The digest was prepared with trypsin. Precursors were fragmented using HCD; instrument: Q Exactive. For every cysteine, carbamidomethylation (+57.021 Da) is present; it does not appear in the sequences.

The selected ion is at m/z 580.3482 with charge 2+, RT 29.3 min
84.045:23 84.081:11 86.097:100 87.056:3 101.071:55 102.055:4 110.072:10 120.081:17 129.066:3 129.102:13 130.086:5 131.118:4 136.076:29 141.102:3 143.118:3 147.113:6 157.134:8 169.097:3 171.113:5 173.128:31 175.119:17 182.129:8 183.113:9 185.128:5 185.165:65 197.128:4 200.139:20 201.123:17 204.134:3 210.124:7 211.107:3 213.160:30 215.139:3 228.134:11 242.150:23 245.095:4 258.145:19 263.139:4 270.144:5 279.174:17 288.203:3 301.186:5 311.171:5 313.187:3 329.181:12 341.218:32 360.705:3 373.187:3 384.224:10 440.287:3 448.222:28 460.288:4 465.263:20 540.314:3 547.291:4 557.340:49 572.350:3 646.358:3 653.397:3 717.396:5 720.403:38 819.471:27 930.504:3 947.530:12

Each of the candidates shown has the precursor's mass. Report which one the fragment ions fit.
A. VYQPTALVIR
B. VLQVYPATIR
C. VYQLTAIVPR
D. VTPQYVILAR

B, namely VLQVYPATIR. The b and y ions that match come to 3 for A, 12 for B, 2 for C and 2 for D.

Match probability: 0.99
Marked peaks:
84.045	Imm-Q-NH3
86.097	Imm-L/I
101.071	Imm-Q
136.076	Imm-Y
141.102	internal PA-CO
169.097	internal PA
175.119	y1
185.165	a2
197.128	internal TI-H2O
200.139	internal QV-CO
213.160	b2
215.139	internal TI
228.134	internal QV
242.150	internal LQ
263.139	internal VY
270.144	internal PAT
279.174	y5++
288.203	y2
341.218	b3
360.705	y6++
440.287	b4
460.288	y4
465.263	y8-H2O++
540.314	y5-NH3
557.340	y5
720.403	y6
819.471	y7
930.504	y8-NH3
947.530	y8
Probably co-isolated: SLGAIAVVPM[Oxidation]GK (2+, m/z 579.83): y1 147.113, b2 201.123, y2 204.134, b3 258.145, b4 329.181, y4 448.222, y5 547.291, y6 646.358, y7 717.396